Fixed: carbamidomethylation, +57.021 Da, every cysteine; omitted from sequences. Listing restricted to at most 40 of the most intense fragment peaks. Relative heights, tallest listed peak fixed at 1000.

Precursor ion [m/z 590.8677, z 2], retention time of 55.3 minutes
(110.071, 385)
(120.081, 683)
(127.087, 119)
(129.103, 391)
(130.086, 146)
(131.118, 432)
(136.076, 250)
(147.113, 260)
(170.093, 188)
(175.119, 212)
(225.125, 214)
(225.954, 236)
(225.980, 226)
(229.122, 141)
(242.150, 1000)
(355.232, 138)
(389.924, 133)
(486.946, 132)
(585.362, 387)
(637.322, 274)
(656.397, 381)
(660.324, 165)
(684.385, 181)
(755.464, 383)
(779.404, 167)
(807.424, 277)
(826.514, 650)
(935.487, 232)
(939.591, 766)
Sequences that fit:
#1 LQLAVAPLVEK, almost certain
Elemental formula: C55H97N13O15
Theoretical neutral mass: 1179.7227 Da
Error: -1.6 ppm
Share of listed intensity explained: 52%
Bond coverage: 6 of 10
Measured neutral mass: 1179.721 Da
Order taken from the database: L1-Q2, P7-E10
Fragment assignments:
  129.103 y1-H2O
  130.086 y1-NH3
  147.113 y1
  225.125 b2-NH3
  242.150 b2
  355.232 b3
  585.362 y5
  656.397 y6
  755.464 y7
  826.514 y8
  939.591 y9

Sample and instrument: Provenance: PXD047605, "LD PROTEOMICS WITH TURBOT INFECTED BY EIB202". organism=Scophthalmus maximus. Sample conditions: material: liver lipid droplets; time: 48 hours post-injection; treatment: PBS injection (control). Protein cleavage by trypsin. Fragmentation was carried out by HCD, with Q Exactive HF as the instrument.